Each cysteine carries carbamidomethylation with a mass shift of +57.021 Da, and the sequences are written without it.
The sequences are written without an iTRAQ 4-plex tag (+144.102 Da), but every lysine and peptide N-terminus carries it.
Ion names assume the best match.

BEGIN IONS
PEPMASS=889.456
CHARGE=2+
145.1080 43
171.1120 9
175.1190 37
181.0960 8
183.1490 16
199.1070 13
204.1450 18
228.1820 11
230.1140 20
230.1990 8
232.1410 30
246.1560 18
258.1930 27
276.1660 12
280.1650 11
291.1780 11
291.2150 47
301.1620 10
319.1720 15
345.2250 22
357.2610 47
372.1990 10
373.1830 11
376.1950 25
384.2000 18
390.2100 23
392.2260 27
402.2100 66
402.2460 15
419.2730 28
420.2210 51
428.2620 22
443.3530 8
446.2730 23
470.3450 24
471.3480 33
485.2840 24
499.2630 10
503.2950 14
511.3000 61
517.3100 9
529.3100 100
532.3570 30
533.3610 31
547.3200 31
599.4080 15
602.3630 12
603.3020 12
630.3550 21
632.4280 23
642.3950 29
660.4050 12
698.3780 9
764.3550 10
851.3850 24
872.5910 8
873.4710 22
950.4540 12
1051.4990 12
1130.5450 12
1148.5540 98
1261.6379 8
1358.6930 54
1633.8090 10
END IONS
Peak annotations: 175.1190 y_1 +R, 276.1660 y_2 +T, 390.2100 y_3 +N, 764.3550 y_7, 851.3850 y_8 +S, 950.4540 y_9 +V, 1051.4990 y_10 +T, 1148.5540 y_11 +P, 1261.6379 y_12 +L, 1358.6930 y_13 +P, 232.1410 b_1 +S, 319.1720 b_2 +S, 420.2210 b_3 +T, 630.3550 b_5 +PL, 372.1990 y_3-H2O, 373.1830 y_3-NH3, 1130.5450 y_11-H2O, 301.1620 b_2-H2O, 402.2100 b_3-H2O, 499.2630 b_4-H2O, 204.1450 a_1, 291.1780 a_2, 392.2260 a_3, 602.3630 a_5, 145.1080 whole tag
Top hit: SSTPLPTVSSSAENTR
Confidence: 0.99
Theoretical neutral mass: 1776.8976 Da | Bonds covered: 12 of 15 | Protein match: Lamina-associated polypeptide 2, isoforms alpha/zeta (Tmpo, Q61033) | Taxon: Mus musculus | Precursor neutral mass: 1776.897 Da

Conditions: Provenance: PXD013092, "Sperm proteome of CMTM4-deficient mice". The sample derives from Mus musculus. Sample details: material: sperm; itraq mix: Cmtm4 knockout and wild type. The enzyme used for digestion was trypsin. Source instrument: Q Exactive.